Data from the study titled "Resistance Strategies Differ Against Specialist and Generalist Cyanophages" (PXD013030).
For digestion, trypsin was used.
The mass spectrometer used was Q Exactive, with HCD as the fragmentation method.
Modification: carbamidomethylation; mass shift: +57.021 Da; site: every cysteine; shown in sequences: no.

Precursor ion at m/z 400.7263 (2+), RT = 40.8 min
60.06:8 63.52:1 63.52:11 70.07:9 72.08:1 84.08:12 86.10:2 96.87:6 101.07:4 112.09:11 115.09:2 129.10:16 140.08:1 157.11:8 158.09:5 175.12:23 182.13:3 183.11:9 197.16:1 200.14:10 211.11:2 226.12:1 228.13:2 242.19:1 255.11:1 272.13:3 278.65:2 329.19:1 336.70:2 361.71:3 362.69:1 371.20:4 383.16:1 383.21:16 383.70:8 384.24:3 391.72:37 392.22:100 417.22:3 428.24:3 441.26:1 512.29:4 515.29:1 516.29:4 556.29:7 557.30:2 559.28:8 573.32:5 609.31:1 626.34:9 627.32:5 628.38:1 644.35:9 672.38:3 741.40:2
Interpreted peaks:
| m/z | ion |
|---|---|
| 175.12 | y1 +R |
| 417.22 | y4 +GAN |
| 516.29 | y5 +V |
| 644.35 | y6 +Q |
| 384.24 | b3 +RQV |
| 441.26 | b4 +G |
| 512.29 | b5 +A |
| 626.34 | b6 +N |
| 157.11 | y1-H2O |
| 158.09 | y1-NH3 |
| 272.13 | y2-NH3 |
| 627.32 | y6-NH3 |
| 609.31 | b6-NH3 |
| 391.72 | parent-H2O++ |
| 392.22 | parent-NH3++ |
| 200.14 | int(QV-CO) |
| 228.13 | int(QV) |
| 72.08 | imm V |
| 101.07 | imm Q |
| 112.09 | imm R-NH3 |
Best candidate: RQVGANR (very likely)
Calculated monoisotopic mass: 799.4413 Da
Error: -4.0 ppm
Backbone bonds with an ion: 6 of 6
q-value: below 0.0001
Stretches of unproven order: none